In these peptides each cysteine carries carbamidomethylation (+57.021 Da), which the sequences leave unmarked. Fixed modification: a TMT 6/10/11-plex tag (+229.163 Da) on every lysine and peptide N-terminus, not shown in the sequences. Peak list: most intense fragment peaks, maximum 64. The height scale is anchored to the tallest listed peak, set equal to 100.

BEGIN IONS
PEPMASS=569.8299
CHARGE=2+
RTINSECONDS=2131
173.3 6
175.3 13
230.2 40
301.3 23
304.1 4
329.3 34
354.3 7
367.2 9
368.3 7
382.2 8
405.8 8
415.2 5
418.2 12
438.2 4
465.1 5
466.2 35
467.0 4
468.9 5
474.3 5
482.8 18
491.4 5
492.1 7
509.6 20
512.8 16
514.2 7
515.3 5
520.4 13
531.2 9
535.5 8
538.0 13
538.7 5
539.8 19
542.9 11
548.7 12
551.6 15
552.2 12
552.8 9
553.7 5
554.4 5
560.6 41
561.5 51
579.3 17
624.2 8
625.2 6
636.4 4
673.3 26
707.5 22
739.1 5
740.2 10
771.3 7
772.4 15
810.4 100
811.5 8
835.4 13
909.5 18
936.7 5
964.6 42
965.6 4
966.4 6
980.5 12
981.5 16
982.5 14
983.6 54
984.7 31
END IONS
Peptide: VHIQQER, 98%
Mods: only the fixed ones
Elemental formula: C46[13C]4H84N15[15N]O14
Precursor mass error: -0.4 ppm
Cleavages seen: 6 of 6
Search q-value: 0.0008
Protein match: Transcription factor Dp-1 (PAPYR_3853, A0ABQ8ULR6)
Position in protein: 216-222
Protein's organism: Paratrimastix pyriformis
Precursor neutral mass: 1137.645 Da
Stretches of unproven order: none
Labelled peaks: y1 (175.3), y2 (304.1), y5 (673.3), y6 (810.4), y6²⁺ (405.8), b1 (329.3), b2 (466.2), b3 (579.3), b4 (707.5), b5 (835.4), b6 (964.6), b6²⁺ (482.8), y3-NH3 (415.2), a1 (301.3), a2 (438.2), a3 (551.6), a6 (936.7), y6 iso1 (811.5), b6 iso1 (965.6)

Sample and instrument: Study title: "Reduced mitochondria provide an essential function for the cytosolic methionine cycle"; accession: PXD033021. The origin of the sample is Paratrimastix pyriformis. Sample conditions: material: cells; tmt channels: differential centrifugation subcellular fractions (LOPIT). Protein digestion was performed with trypsin. Precursors were fragmented using CID; instrument: Orbitrap Fusion. Fragments were measured at unit resolution, so match them within 0.5 m/z.